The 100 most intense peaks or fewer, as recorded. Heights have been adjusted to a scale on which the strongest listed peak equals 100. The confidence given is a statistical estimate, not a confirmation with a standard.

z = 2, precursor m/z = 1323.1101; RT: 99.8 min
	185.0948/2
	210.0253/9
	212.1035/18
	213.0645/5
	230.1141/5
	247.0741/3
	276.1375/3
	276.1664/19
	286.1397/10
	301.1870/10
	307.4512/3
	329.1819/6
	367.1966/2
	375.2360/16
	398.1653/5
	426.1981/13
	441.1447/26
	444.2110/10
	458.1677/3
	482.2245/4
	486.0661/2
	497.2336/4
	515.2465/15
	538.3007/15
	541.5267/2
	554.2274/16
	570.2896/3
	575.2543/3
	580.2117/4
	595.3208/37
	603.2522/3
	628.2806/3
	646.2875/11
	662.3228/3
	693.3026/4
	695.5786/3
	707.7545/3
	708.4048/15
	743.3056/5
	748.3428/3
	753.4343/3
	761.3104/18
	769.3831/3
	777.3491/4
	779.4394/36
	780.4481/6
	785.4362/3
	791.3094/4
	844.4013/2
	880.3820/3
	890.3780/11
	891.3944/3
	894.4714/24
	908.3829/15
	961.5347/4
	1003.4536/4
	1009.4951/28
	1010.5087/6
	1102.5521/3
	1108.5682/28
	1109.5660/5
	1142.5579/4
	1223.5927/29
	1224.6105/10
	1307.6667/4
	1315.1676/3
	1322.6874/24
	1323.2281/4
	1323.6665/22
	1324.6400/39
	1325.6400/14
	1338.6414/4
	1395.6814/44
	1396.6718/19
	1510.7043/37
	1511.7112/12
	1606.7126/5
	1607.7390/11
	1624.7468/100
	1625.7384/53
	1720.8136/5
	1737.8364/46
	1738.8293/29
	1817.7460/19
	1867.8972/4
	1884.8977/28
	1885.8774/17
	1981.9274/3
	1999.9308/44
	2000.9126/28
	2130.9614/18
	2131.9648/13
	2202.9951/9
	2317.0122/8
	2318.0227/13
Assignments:
  212.1035 b3-H2O
  230.1141 b3
  247.0741 MD internal
  276.1664 y2
  286.1397 AVD internal
  301.1870 a4
  329.1819 b4
  375.2360 y3
  426.1981 b5-H2O
  444.2110 b5
  497.2336 b6-H2O
  515.2465 b6
  538.3007 y4
  595.3208 y5
  628.2806 b7-H2O
  646.2875 b7
  708.4048 y6
  743.3056 b8-H2O
  761.3104 b8
  779.4394 y7
  780.4481 y7 13C
  880.3820 a9
  890.3780 b9-H2O
  894.4714 y8
  908.3829 b9
  1003.4536 b10-H2O
  1009.4951 y9
  1108.5682 y10
  1109.5660 y10 13C
  1223.5927 y11
  1395.6814 y13
  1510.7043 y14
  1511.7112 y14 13C
  1624.7468 y15
  1625.7384 y15 13C
  1720.8136 y16-NH3
  1737.8364 y16
  1738.8293 y16 13C
  1884.8977 y17
  1981.9274 y18-H2O
  1999.9308 y18
  2130.9614 y19
  2131.9648 y19 13C
  2317.0122 y21
  2318.0227 y21 13C
Peptide candidates: {"ASAVDAMDFINDATDVN[Deamidated]DALGYVTR": "99%"}
PTMs: deamidation on N17; Calculated mass: 2644.1963 Da; Error: +3.5 ppm; Cleavages seen: 20 of 24; Protein: Collagen alpha-1(VI) chain (COL6A1, P12109); Measured neutral mass: 2644.206 Da

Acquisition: The sample was prepared from Homo sapiens. Experimental condition: material: lung tissue; clinical group: adjacent non-malignant lung tissue; method: nanoLC-MS/MS, Q Exactive Plus, data-dependent, label-free. Fragment ions were generated by HCD.